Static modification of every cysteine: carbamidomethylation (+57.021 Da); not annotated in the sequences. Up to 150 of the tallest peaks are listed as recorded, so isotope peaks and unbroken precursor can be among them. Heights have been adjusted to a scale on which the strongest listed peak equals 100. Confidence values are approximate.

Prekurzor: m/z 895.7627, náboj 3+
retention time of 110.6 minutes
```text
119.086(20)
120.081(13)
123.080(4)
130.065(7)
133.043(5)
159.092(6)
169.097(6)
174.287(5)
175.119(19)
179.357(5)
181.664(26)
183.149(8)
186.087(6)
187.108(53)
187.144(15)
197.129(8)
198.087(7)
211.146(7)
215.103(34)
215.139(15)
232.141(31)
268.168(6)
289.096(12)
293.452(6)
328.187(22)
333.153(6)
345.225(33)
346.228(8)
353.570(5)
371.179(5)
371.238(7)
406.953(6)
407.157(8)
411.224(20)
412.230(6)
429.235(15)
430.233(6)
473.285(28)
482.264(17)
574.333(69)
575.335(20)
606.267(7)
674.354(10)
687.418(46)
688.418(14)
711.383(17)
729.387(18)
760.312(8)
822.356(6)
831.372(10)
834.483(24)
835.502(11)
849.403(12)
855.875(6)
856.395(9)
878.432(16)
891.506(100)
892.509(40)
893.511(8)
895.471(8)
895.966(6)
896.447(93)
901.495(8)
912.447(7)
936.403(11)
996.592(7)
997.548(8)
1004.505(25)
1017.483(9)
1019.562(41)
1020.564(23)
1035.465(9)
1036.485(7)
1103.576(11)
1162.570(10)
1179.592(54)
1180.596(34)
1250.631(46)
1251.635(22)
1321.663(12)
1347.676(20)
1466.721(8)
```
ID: DVLTASDFWGGAGSAACQGFITQLGR (very high, 99%)
Modified residues: only the fixed ones
Elemental formula: C117H177N33O38S
Calculated mass: 2684.2653 Da
Bonds covered: 16 of 25
Measured neutral mass: 2684.266 Da
Order not shown by the fragments: D1-V2, A5-F8, W9-S14
Annotated peaks: 120.081 F immonium, 133.043 C(cam) immonium, 159.092 W immonium, 175.119 y1, 186.087 QG internal, 187.108 a2, 187.144 LT-CO internal, 197.129 LT-H2O internal, 215.103 b2, 215.139 LT internal, 232.141 y2, 289.096 CQ internal, 328.187 b3, 333.153 QGF internal, 345.225 y3, 346.228 y3 isotope, 411.224 b4-H2O, 412.230 b4-H2O isotope, 429.235 b4, 473.285 y4, 482.264 b5-H2O, 574.333 y5, 575.335 y5 isotope, 687.418 y6, 688.418 y6 isotope, 834.483 y7, 849.403 b8, 891.506 y8, 892.509 y8 isotope, 893.511 y8 2nd isotope, 1019.562 y9, 1020.564 y9 isotope, 1162.570 y10-NH3, 1179.592 y10, 1180.596 y10 isotope, 1250.631 y11, 1251.635 y11 isotope, 1321.663 y12

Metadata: The sample is from Mycobacterium tuberculosis H37Rv. Protease for the digest: trypsin. MS/MS acquired on Orbitrap Eclipse.